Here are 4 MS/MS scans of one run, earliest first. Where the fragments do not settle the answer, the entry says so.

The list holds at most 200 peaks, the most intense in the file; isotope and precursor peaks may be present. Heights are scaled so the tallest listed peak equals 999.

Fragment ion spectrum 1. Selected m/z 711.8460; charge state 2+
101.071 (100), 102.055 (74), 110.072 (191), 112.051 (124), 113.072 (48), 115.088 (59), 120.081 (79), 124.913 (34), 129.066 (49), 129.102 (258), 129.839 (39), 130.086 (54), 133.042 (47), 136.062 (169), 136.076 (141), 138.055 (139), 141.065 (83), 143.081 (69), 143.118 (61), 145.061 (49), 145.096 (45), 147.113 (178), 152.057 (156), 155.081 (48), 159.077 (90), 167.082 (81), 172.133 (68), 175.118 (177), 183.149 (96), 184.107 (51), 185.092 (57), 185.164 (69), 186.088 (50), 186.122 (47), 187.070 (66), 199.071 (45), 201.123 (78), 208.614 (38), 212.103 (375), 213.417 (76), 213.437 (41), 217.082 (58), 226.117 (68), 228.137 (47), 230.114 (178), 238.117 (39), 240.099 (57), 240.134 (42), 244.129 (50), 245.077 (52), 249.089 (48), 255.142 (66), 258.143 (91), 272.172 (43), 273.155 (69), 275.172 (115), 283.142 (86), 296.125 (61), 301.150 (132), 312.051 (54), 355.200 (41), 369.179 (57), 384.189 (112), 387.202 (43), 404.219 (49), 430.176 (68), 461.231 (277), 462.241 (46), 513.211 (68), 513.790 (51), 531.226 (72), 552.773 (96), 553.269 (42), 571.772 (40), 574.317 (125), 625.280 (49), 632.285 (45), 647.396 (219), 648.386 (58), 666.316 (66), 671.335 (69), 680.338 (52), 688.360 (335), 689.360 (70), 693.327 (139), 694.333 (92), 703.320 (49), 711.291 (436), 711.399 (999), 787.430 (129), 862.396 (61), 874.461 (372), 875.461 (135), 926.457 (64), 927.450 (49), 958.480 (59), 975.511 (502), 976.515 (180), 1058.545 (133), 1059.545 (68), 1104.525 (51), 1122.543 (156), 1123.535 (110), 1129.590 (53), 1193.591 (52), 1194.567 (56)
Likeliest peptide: GTAAM[Oxidation]TSVNLGEQK, 0.99
Monoisotopic mass: 1421.6820 Da | Termini: one end was not made by the enzyme
What each peak is: 975.511: y9, 212.103: b3-H2O, 874.461: y8, 688.360: y6, 461.231: y4, 129.102: y1-H2O, 976.515: y9 iso1, 230.114: b3, 147.113: y1, 1122.543: y10, 875.461: y8 iso1, 1058.545: y10-CH4SO, 301.150: b4, 787.430: y7, 574.317: y5, 275.172: y2, 384.189: b5-CH4SO, 101.071: imm Q, 552.773: y10-H2O^2, 258.143: y2-NH3, 159.077: b2, 283.142: b4-H2O, 141.065: b2-H2O, 102.055: imm E, 531.226: b6-H2O, 689.360: y6 iso1, 143.081: int AA, 273.155: a4, 671.335: y6-NH3, 430.176: b5-H2O, 226.117: int TAA-H2O, 1059.545: y10-CH4SO iso1, 187.070: int GE, 115.088: int AA-CO, 958.480: y9-NH3, 130.086: y1-NH3, 1129.590: y11-CH4SO, 1193.591: y11, 1104.525: y10-H2O, 244.129: int TAA, 404.219: y3, 249.089: int M[Oxidation]T

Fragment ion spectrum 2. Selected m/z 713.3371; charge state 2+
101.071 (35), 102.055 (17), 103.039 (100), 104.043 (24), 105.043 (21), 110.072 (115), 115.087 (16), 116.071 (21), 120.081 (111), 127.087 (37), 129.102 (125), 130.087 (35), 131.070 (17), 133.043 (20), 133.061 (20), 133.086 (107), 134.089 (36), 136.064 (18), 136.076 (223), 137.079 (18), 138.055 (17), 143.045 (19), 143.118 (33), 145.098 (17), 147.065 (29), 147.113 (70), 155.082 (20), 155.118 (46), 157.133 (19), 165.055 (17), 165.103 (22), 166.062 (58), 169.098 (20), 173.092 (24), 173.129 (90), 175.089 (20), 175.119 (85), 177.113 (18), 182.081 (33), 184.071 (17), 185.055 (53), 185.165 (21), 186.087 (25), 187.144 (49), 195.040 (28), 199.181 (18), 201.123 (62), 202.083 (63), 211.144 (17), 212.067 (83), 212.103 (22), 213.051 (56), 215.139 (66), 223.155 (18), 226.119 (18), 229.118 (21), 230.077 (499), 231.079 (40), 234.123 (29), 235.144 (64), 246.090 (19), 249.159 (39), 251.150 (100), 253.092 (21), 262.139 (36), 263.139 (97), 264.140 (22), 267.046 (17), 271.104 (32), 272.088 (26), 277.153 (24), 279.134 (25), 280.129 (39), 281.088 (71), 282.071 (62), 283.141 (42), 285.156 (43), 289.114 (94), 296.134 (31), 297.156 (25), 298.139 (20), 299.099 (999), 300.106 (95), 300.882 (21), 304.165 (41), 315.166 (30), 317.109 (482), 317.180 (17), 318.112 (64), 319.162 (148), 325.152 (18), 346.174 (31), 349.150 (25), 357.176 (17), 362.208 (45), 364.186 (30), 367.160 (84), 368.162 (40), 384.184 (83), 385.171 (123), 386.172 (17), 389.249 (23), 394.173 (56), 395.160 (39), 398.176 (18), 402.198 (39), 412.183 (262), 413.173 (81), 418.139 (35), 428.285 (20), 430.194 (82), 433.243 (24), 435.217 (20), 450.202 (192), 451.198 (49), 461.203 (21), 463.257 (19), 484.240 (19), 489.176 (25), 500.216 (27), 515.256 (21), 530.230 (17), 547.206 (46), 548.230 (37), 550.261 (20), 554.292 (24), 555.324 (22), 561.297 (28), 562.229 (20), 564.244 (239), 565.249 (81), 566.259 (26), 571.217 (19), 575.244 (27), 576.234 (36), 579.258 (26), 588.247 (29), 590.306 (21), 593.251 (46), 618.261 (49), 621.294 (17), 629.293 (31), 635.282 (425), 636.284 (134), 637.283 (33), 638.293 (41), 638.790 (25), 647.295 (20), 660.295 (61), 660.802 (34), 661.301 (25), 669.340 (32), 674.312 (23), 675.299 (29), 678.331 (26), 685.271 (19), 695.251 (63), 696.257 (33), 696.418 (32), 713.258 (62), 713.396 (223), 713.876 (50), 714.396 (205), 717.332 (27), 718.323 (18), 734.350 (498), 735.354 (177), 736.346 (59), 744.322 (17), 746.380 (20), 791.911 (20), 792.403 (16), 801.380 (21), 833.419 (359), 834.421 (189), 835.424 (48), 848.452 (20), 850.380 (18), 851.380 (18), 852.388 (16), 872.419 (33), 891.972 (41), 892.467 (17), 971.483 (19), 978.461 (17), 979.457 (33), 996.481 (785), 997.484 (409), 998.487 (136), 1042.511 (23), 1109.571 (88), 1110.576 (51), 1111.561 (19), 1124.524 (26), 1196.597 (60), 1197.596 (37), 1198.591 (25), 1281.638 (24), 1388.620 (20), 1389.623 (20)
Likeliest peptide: NN[Deamidated]SIYVVANMGDK, 0.75 / N[Deamidated]NSIYVVANMGDK, 0.20
These differ only in where the modification sits.
Organism: Cricetulus griseus
What each peak is (best match): 299.099: b3-H2O, 996.481: y9, 230.077: b2, 734.350: y7, 317.109: b3, 635.282: y6, 997.484: y9 iso1, 833.419: y8, 412.183: b4-H2O, 564.244: y5, 136.076: imm Y, 450.202: y4, 834.421: y8 iso1, 735.354: y7 iso1, 319.162: y3, 998.487: y9 iso2, 636.284: y6 iso1, 129.102: y1-H2O, 263.139: int YV, 289.114: a3, 173.129: int SI-CO, 1109.571: y10, 212.067: b2-H2O, 430.194: b4, 565.249: y5 iso1, 147.113: y1, 235.144: int YV-CO, 318.112: b3 iso1, 202.083: a2, 201.123: int SI, 1196.597: y11, 213.051: b2-NH3, 1110.576: y10 iso1, 618.261: y6-NH3, 835.424: y8 iso2, 593.251: b5, 362.208: int YVV, 285.156: int VAN, 231.079: b2 iso1, 402.198: a4, 249.159: int IY-CO, 1197.596: y11 iso1, 262.139: y2, 576.234: b5-NH3, 130.087: y1-NH3, 418.139: int NMGD, 637.283: y6 iso2, 979.457: y9-NH3, 346.174: int SIY-H2O, 364.186: int SIY, 675.299: b6-NH3, 575.244: b5-H2O, 186.087: int AN, 1198.591: y11 iso2, 433.243: int YVVA, 277.153: int IY, 674.312: b6-H2O, 264.140: int YV iso1, 463.257: int SIYV, 246.090: int NM, 137.079: imm Y iso1

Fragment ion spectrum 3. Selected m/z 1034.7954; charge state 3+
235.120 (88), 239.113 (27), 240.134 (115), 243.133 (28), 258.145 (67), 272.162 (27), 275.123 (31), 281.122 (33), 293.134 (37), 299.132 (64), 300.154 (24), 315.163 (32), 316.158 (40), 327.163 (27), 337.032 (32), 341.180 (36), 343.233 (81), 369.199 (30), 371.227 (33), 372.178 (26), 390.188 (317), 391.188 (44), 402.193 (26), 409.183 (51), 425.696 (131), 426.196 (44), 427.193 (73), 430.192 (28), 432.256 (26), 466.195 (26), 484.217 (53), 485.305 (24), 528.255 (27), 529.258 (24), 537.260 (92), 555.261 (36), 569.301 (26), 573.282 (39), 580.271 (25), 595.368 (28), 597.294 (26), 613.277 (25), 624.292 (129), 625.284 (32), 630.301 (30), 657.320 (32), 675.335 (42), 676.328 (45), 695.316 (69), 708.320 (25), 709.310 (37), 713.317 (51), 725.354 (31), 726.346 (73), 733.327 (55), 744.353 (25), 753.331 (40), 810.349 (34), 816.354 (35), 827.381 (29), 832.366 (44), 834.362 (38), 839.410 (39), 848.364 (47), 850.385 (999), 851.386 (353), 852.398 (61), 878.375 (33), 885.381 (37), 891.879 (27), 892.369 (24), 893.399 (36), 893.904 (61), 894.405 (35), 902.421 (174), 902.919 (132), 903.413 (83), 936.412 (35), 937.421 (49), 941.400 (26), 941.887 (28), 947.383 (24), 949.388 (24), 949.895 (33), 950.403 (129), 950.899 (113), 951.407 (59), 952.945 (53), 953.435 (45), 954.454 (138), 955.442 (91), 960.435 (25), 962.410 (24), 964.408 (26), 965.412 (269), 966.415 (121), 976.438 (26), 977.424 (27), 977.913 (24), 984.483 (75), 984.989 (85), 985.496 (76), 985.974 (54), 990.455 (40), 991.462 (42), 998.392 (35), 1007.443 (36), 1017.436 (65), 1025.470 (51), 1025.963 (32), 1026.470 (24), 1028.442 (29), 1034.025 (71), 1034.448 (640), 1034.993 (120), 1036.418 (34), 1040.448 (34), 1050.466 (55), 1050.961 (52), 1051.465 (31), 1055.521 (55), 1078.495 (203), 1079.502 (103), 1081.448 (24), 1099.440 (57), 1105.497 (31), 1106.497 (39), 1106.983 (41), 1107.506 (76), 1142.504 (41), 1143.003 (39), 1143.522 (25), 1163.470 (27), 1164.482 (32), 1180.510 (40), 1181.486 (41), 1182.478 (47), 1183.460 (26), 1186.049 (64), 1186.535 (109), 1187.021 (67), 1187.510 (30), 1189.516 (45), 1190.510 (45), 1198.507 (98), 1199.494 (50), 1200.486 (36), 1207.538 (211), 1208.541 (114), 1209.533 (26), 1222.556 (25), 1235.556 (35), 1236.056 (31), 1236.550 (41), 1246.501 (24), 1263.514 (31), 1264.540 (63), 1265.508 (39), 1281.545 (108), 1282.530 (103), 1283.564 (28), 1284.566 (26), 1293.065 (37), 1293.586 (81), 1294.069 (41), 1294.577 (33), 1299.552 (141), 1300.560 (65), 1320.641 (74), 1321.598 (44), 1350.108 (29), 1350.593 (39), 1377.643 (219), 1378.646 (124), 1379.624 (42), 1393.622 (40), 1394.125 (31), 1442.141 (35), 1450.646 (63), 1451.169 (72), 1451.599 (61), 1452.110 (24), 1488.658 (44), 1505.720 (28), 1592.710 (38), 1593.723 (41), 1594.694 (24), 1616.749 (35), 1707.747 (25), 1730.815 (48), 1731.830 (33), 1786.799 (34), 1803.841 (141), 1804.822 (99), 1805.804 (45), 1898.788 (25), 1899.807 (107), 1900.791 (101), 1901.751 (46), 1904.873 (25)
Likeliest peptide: VTGLSNC[+58.0055]TSNYTPNSQGLELDPESFPHH, 0.90
What each peak is: 850.385: y7, 851.386: y7 iso1, 390.188: y3, 965.412: y8, 1377.643: y12, 1207.538: y10, 1078.495: y9, 902.421: y16^2, 1299.552: b12, 1803.841: y16, 902.919: y16^2 iso1, 425.696: y7^2, 624.292: y5, 1378.646: y12 iso1, 966.415: y8 iso1, 240.134: b3-H2O, 1208.541: y10 iso1, 1281.545: b12-H2O, 1282.530: b12-NH3, 1079.502: y9 iso1, 1198.507: b11, 537.260: y4, 235.120: int PH, 903.413: y16^2 iso2, 343.233: a4, 427.193: int PNSQ, 695.316: int PESFPH, 258.145: b3, 1017.436: b10-H2O, 1300.560: b12 iso1, 893.904: y16-NH3^2, 733.327: b7, 952.945: y17^2, 484.217: int PNSQG, 1025.470: y18-H2O^2, 1189.516: y10-H2O, 1190.510: y10-H2O iso1, 426.196: y7^2 iso1, 391.188: y3 iso1, 832.366: y7-H2O, 1488.658: y13-NH3, 1181.486: b11-NH3, 753.331: y6, 834.362: b8, 293.134: y2, 816.354: b8-H2O, 894.405: y16-NH3^2 iso1, 1786.799: y16-NH3, 371.227: b4, 1025.963: y18-H2O^2 iso1, 275.123: y2-H2O, 243.133: int LE, 1505.720: y13, 272.162: int TGL, 466.195: int TSNY, 372.178: y3-H2O, 744.353: y13-H2O^2, 1904.873: y17, 1707.747: b16-H2O, 300.154: int GLE, 1026.470: y18-H2O^2 iso2

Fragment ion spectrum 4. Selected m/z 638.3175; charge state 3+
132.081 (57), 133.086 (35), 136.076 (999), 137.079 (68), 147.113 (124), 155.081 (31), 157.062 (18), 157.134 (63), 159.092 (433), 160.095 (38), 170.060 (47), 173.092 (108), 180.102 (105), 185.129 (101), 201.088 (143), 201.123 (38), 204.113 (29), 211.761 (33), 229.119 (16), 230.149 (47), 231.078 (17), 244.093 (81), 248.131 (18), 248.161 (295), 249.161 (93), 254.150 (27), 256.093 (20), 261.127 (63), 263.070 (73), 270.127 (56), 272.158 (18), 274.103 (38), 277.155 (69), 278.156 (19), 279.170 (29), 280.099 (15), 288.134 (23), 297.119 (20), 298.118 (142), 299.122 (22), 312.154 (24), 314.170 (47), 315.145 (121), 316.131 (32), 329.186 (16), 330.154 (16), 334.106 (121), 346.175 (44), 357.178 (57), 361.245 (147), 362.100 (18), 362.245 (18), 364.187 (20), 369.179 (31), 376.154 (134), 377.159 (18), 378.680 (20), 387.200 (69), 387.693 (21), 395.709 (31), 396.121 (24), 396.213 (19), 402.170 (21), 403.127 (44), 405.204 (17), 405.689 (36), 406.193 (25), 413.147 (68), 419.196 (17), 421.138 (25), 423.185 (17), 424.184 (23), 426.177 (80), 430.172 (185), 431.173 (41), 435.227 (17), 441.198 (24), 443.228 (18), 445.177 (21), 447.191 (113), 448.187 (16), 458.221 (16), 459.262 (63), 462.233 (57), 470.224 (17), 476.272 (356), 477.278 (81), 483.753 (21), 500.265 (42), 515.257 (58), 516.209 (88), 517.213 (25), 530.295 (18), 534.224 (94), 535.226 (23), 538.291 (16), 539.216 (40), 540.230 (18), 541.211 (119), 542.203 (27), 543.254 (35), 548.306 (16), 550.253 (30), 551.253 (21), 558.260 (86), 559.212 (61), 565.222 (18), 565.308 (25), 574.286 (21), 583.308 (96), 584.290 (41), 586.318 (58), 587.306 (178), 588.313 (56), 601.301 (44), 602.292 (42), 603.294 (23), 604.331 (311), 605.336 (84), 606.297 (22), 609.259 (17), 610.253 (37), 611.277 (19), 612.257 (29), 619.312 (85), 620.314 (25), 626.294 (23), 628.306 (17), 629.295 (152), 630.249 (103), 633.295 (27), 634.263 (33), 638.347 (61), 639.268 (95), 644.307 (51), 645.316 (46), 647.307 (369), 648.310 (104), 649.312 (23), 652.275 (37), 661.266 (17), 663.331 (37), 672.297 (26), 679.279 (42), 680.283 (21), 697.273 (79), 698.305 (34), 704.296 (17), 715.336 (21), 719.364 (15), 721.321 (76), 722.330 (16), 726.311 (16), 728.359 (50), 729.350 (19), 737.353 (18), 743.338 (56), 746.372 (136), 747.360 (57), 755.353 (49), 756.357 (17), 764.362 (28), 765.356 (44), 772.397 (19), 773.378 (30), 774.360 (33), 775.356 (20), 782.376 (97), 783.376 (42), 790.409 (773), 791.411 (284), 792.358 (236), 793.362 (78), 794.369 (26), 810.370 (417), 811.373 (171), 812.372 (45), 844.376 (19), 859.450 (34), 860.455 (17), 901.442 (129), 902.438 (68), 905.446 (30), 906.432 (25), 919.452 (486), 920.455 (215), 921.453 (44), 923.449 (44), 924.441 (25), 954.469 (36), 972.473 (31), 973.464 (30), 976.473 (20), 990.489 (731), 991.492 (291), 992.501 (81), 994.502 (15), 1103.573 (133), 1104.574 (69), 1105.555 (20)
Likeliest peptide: LM[Oxidation]DASLYLAEWQN[Deamidated]ITK, 0.99
Monoisotopic mass: 1911.9288 Da
What each peak is: 136.076: imm Y, 790.409: y6, 990.489: y8, 919.452: y7, 159.092: imm W, 810.370: b7, 647.307: b6, 476.272: y4, 604.331: y5, 248.161: y2, 991.492: y8 iso1, 791.411: y6 iso1, 792.358: b7-H2O, 920.455: y7 iso1, 430.172: int WQN[Deamidated], 587.306: y5-NH3, 811.373: b7 iso1, 629.295: b6-H2O, 361.245: y3, 201.088: int AE, 298.118: int EW-H2O, 746.372: b7-CH4SO, 376.154: b3, 1103.573: y9, 901.442: y7-H2O, 147.113: y1, 334.106: int M[Oxidation]DA, 315.145: int WQ, 447.191: b4, 173.092: int AE-CO, 648.310: b6 iso1, 185.129: int LA, 782.376: a7, 583.308: b6-CH4SO, 534.224: b5, 249.161: int LY-CO, 516.209: b5-H2O, 619.312: a6, 605.336: y5 iso1, 244.093: int QN[Deamidated], 477.278: y4 iso1, 992.501: y8 iso2, 793.362: b7-H2O iso1, 263.070: int M[Oxidation]D, 1104.574: y9 iso1, 277.155: int LY, 387.200: y6-NH3^2, 137.079: imm Y iso1, 902.438: y7-H2O iso1, 261.127: b2, 157.134: int LA-CO, 559.212: int EWQN[Deamidated], 586.318: y5-H2O, 357.178: int QN[Deamidated]I, 588.313: y5-NH3 iso1, 230.149: y2-H2O, 314.170: int LAE, 812.372: b7 iso2, 921.453: y7 iso2, 923.449: b8, 346.175: int SLY-H2O, 783.376: a7 iso1, 431.173: int WQN[Deamidated] iso1, 201.123: int SL, 274.103: int DAS, 160.095: imm W iso1, 543.254: int WQN[Deamidated]I, 316.131: int EW, 395.709: y6^2, 972.473: y8-H2O, 973.464: y8-NH3, 773.378: y6-NH3, 905.446: b8-H2O, 254.150: int ASL-H2O, 794.369: b7-H2O iso2, 517.213: b5-H2O iso1, 620.314: a6 iso1, 421.138: int M[Oxidation]DAS, 312.154: b3-CH4SO, 288.134: int EW-CO, 535.226: b5 iso1, 649.312: b6 iso2, 299.122: int EW-H2O iso1, 256.093: int DAS-H2O, 976.473: b9-H2O, 364.187: int SLY, 772.397: y6-H2O, 278.156: int LY iso1, 396.213: y6^2 iso1, 362.245: y3 iso1, 272.158: int ASL, 377.159: b3 iso1, 470.224: b5-CH4SO, 419.196: a4, 435.227: int ASLY, 458.221: int QN[Deamidated]IT, 229.119: int N[Deamidated]I

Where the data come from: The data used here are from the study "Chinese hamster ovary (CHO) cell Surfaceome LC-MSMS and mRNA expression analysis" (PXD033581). The sample material stems from Cricetulus griseus. The study characterises the cell surface proteome (surfaceome) of Chinese hamster ovary (CHO) production cells by cell surface capture of N-glycoproteins, combined with mRNA expression data, to find growth and survival signaling receptors and ligands. It is a descriptive inventory without experimental groups. Cell surface glycans oxidised with periodate, labelled with biocytin hydrazide; lysis, trypsin digestion, streptavidin capture of glycopeptides, PNGaseF release; nano-LC-ESI-MS/MS on Q Exactive HF-X. Experimental condition: strain: CHO cells; material: cells; extract: cell surface capture N-glycopeptides (biotin hydrazide, streptavidin, PNGaseF release). For digestion, trypsin was used. Source instrument: Q Exactive HF-X.